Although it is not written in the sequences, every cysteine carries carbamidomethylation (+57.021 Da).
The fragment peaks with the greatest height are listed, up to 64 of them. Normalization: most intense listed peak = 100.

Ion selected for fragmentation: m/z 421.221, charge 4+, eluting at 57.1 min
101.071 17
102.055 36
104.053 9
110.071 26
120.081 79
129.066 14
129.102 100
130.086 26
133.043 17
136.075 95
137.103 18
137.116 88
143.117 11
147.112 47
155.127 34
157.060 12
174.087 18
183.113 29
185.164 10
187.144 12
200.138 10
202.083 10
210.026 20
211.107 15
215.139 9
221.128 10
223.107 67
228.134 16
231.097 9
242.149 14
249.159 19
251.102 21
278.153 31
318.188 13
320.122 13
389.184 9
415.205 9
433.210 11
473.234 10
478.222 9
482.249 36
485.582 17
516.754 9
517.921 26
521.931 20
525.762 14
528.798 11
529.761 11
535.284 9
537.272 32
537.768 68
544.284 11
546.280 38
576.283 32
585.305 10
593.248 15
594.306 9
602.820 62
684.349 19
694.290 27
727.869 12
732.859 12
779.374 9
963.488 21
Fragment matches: 147.11 y1 +K; 278.15 y2 +M; 535.28 y4 +KE; 963.49 y8; 482.25 y8++; 546.28 y9++ +Q; 602.82 y10++ +I; 684.35 y11++ +Y; 727.87 y12++ +S; 485.58 y12+++; 228.13 b2 +LN; 478.22 b4 +SY; 129.10 y1-H2O; 130.09 y1-NH3; 389.18 y3-H2O; 537.27 y9-H2O++; 537.77 y9-NH3++; 594.31 y10-NH3++; 211.11 b2-NH3; 200.14 a2; 101.07 Imm-Q; 102.06 Imm-E; 104.05 Imm-M; 136.08 Imm-Y
Top hit: LNSYIQGKNEKEMK
Reliability: confident, 99%
Modified residues: none | Elemental formula: C72H120N20O24S | Bond coverage: 8 of 13 | Protein: Heme-binding protein 2 (HEBP2, Q9Y5Z4) | Taxon: Homo sapiens | Observed mass: 1680.855 Da | Residues the ladder does not order: L1-N2, G7-E10, K11-E12

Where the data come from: Sample from Homo sapiens. Sample details: material: prostate tissue (FFPE radical prostatectomy); extract: whole cell protein extract, SAX fractionated; method: Super-SILAC spike-in reference, Q Exactive. Protein cleavage by trypsin. These are HCD spectra.